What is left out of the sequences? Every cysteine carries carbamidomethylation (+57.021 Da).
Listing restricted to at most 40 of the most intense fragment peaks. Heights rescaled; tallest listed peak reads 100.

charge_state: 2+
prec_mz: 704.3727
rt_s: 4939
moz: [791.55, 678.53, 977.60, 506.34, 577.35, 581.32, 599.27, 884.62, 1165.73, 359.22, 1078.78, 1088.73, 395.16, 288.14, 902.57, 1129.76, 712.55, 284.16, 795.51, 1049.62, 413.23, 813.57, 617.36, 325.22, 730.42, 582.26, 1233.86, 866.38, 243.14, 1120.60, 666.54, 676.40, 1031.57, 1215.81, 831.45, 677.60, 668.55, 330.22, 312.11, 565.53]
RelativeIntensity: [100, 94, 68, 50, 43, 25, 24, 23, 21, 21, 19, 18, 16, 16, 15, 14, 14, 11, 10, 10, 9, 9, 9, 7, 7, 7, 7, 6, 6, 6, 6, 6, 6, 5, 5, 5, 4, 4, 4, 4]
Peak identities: 288.14 y2; 359.22 y3; 506.34 y4; 577.35 y5; 678.53 y6; 791.55 y7; 977.60 y8; 1078.78 y9; 1165.73 y10; 243.14 b4; 330.22 b5; 617.36 b7; 730.42 b8; 831.45 b9; 902.57 b10; 1049.62 b11; 1120.60 b12; 1233.86 b13; 312.11 b5-H2O; 413.23 b6-H2O; 599.27 b7-H2O; 712.55 b8-H2O; 813.57 b9-H2O; 884.62 b10-H2O; 1031.57 b11-H2O; 1215.81 b13-H2O
Potential peptides:
1. GGGASTWLTAFALR | 99%
Chemical formula: C64H98N18O18; Calculated monoisotopic mass: 1406.7306 Da; Error: +0.1 ppm; Matched intensity: 81%; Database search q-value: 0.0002; Neutral mass: 1406.731 Da; Stretches of unproven order: G1-A4

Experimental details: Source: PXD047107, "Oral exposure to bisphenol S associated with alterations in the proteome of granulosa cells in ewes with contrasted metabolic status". The sample derives from Ovis aries. The study examines how chronic oral bisphenol S exposure (0 or 50 µg/kg/day) affects the granulosa cell proteome of ewes on restricted or well-fed diets, in a 2x2 design with 4 pooled biological replicates per group. Conditions of this sample: strain: Ile-de-France; material: granulosa cells from preovulatory follicles; fraction: gel band 1. The digest was prepared with trypsin. The instrument was LTQ Orbitrap Velos. Expect fragment mass errors of up to 0.5 m/z.